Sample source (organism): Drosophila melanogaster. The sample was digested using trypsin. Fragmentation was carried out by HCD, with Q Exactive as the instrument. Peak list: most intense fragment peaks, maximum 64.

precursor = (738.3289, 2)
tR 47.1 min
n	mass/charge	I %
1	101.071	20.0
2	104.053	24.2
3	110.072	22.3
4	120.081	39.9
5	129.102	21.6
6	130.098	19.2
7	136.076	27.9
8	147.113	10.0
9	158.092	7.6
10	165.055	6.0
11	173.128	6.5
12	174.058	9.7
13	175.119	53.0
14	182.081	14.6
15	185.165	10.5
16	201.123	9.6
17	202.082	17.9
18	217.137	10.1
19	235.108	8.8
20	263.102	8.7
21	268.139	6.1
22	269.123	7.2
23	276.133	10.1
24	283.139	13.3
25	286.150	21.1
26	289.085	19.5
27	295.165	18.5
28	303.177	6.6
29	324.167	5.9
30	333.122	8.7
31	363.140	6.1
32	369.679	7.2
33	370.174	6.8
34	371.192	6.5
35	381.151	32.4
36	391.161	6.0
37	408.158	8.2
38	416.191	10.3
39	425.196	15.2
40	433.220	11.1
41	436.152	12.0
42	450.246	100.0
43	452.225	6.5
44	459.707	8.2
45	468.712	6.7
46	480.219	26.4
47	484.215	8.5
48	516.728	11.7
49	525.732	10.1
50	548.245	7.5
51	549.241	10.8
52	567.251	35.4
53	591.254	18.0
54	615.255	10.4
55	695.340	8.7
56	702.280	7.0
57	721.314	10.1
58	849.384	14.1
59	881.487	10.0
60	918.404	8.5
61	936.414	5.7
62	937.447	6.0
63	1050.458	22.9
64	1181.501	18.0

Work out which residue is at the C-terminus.
Y, that is, tyrosine.

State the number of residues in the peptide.
13 residues long.

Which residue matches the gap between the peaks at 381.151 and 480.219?
Gap: 99.068 | Match: valine (V) | Residue mass: 99.068

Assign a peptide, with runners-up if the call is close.
DQHVSPGQSNMLY, probability 0.90

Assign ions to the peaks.
y1	182.081
y2	295.165
b3	381.151
b4	480.219
b5	567.251
b8	849.384
b8++	425.196
b9	936.414
b9++	468.712
b10	1050.458
b10++	525.732
b11	1181.501
b11++	591.254
b3-H2O	363.140
b5-H2O	549.241
b8-H2O++	416.191
b9-H2O	918.404
b9-H2O++	459.707
b10-H2O++	516.728
a4	452.225
internal-PGQ	283.139
internal-HVS	324.167
internal-SNM	333.122
internal-SPGQ	370.174
internal-PGQSN	484.215
internal-PGQSNM	615.255
imm. Q	101.071
imm. M	104.053
imm. H	110.072
imm. Y	136.076

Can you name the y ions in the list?
y1 and y2.

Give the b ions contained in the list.
b3, b4, b5, b8, b9, b10 and b11.

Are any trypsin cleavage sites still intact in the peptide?
No missed cleavages.